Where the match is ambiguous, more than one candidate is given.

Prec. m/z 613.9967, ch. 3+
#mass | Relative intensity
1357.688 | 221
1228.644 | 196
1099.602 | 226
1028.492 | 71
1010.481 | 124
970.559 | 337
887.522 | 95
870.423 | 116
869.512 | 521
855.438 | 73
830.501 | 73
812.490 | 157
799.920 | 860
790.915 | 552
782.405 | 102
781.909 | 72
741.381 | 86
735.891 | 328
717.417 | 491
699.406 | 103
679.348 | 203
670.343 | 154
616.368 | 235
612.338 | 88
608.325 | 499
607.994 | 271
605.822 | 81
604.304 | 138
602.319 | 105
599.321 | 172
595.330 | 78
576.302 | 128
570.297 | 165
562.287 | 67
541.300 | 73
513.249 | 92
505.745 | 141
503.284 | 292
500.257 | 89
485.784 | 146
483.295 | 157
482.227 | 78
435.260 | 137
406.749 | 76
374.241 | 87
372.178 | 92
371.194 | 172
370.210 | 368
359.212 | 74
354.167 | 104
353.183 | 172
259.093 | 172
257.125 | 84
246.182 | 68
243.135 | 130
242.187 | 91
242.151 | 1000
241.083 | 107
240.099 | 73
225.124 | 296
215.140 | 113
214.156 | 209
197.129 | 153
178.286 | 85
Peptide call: LQQIEEET(-h2o)GLTIEQVK
Confidence in the match: 45%
Precursor neutral mass: 1838.968 Da
Peak labels: 246.18 y2, 374.24 y3, 503.28 y4, 616.37 y5, 717.42 y6, 359.21 y6^2+, 830.50 y7, 887.52 y8, 970.56 y9, 485.78 y9^2+, 1099.60 y10, 1228.64 y11, 1357.69 y12, 679.35 y12^2+, 735.89 y13^2+, 799.92 y14^2+, 576.30 y15^3+, 242.15 b2, 370.21 b3, 483.30 b4, 612.34 b5, 741.38 b6, 870.42 b7, 1010.48 b9, 699.41 y6-18, 812.49 y7-18, 406.75 y7-18^2+, 869.51 y8-18, 435.26 y8-18^2+, 541.30 y10-18^2+, 605.82 y11-18^2+, 670.34 y12-18^2+, 790.92 y14-18^2+, 855.44 y15-17^2+, 225.12 b2-17, 353.18 b3-17, 214.16 a2, 607.99 parent-18^3+, 608.33 parent-17^3+, 197.13 int(LT-18), 215.14 int(LT), 241.08 int(EE-18), 243.14 int(IE), 257.13 int(QQ), 259.09 int(EE), 354.17 int(IEE-18), 371.19 int(QIE), 372.18 int(IEE)

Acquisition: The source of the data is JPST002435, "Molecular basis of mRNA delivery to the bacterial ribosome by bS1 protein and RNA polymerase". The sample was taken from Escherichia coli. Digested with trypsin. Peptides were fragmented with HCD and the spectra were recorded on Orbitrap Fusion Lumos.